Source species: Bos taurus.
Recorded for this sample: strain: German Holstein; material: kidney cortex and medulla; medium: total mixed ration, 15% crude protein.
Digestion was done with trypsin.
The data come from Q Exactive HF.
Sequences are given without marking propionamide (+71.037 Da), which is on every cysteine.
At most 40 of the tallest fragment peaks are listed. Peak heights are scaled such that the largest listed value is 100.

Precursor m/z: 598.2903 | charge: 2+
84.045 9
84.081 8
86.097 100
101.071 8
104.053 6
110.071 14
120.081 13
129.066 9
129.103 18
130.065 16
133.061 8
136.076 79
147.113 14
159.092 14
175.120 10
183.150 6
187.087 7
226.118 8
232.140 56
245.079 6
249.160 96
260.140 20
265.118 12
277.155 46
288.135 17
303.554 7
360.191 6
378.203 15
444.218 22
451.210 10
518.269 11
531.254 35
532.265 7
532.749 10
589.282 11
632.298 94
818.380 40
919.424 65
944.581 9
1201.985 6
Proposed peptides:
1) LYTWTSPDGR - 99%
PTMs: none; Formula: C54H78N14O17; Matched intensity: 80%; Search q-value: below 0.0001; Residues whose order the peaks leave open: L1-Y2, P7-D8
Fragment ions:
  175.120 y(1)
  232.140 y(2)
  444.218 y(4)
  531.254 y(5)
  632.298 y(6)
  818.380 y(7)
  919.424 y(8)
  277.155 b(2)
  378.203 b(3)
  451.210 y(8)-H2O^2
  532.749 y(9)-H2O^2
  360.191 b(3)-H2O
  249.160 a(2)
  589.282 precursor-H2O^2
  260.140 internal TW-CO
  265.118 internal YT
  288.135 internal TW
  86.097 imm L/I
  136.076 imm Y
  159.092 imm W